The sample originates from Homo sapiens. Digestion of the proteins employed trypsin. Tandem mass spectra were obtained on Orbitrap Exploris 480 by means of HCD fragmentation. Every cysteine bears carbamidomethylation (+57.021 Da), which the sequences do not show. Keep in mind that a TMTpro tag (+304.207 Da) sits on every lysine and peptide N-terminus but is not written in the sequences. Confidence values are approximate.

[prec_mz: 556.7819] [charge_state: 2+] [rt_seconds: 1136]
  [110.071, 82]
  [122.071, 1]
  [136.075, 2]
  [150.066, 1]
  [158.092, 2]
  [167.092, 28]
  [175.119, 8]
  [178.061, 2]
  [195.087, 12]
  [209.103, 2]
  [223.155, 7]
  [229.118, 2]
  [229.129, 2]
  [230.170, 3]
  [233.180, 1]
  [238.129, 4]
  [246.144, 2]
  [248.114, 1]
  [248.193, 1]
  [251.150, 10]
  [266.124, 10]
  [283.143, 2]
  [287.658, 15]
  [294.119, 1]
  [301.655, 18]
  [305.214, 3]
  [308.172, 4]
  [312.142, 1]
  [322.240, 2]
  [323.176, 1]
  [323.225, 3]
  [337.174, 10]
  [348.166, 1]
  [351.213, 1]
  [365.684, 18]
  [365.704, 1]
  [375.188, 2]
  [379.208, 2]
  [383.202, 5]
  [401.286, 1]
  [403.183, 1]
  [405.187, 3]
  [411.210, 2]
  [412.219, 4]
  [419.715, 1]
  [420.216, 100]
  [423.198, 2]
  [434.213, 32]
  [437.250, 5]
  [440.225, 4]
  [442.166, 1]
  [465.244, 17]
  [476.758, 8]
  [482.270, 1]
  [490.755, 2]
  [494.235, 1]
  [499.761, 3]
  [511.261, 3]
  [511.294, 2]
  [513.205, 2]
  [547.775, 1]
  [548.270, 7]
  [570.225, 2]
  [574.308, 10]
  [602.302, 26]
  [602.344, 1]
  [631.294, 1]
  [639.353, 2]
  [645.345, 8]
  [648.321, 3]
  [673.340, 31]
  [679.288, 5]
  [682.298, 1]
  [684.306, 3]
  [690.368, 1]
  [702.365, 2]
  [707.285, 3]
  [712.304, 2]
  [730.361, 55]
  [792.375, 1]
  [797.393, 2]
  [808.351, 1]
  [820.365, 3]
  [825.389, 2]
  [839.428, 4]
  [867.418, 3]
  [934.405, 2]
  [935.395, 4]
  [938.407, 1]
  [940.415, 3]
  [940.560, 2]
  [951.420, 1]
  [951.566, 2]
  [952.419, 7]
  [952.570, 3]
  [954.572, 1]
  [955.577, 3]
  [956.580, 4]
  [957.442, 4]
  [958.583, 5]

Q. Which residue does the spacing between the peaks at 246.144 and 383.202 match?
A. Observed difference: 137.058. Matching residue: histidine (H). Residue mass: 137.059.

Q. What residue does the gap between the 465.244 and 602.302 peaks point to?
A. Gap of 137.058 observed, consistent with residue mass 137.059 for histidine (H).

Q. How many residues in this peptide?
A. It has 7 residues.

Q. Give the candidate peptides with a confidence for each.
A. CHAGHLN
Confidence: 0.98

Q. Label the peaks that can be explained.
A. 110.071 Imm-H, 730.361 b4+, 434.213 b5++, 673.340 b3+, 167.092 int. GH-CO, 602.302 b2+, 365.684 b4++, 465.244 b1+, 195.087 int. GH, 574.308 a2+, 266.124 int. HAG, 251.150 int. HL, 645.345 a3+, 223.155 int. HL-CO, 548.270 precursor-NH3++, 383.202 y3+, 437.250 a1+, 308.172 int. GHL, 440.225 y4+, 839.428 a5+, 867.418 b5+, 305.214 tag ion, 648.321 y6+, 511.261 y5+, 490.755 b6++, 423.198 y4-NH3+, 246.144 y2+, 702.365 a4+, 229.118 y2-NH3+, 209.103 int. HA, 379.208 int. AGHL, 547.775 precursor-H2O++, 403.183 int. HAGH, 494.235 y5-NH3+, 631.294 y6-NH3+